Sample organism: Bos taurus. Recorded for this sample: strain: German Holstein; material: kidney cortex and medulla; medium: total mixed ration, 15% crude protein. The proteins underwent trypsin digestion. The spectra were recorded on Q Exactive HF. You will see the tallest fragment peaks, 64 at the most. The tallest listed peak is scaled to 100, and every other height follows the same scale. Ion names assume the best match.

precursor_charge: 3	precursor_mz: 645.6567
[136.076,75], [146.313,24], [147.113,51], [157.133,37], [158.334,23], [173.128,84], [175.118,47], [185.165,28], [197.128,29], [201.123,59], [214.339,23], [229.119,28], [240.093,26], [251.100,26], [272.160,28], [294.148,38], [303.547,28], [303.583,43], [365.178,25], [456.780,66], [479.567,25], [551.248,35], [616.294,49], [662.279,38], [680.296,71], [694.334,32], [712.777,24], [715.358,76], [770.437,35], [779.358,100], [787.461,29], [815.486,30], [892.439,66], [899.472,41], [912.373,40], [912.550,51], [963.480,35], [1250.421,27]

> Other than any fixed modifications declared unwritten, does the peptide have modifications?
Yes, it has oxidation on M15.

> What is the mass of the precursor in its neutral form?
A neutral mass of 1933.948 Da follows from (m/z − 1.00728) × 3.

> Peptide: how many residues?
Residue count: 16.

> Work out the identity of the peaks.
| m/z | ion |
|---|---|
| 147.113 | y1 |
| 294.148 | y2 |
| 551.248 | y4 |
| 680.296 | y5 |
| 779.358 | y6 |
| 892.439 | y7 |
| 963.480 | y8 |
| 251.100 | b2 |
| 616.294 | y5-CH4SO |
| 662.279 | y5-H2O |
| 715.358 | y6-CH4SO |
| 272.160 | int SLA |
| 136.076 | imm. Y |

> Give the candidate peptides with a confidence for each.
YSVFFQSLAIVEQEM[Oxidation]K (confidence 99%)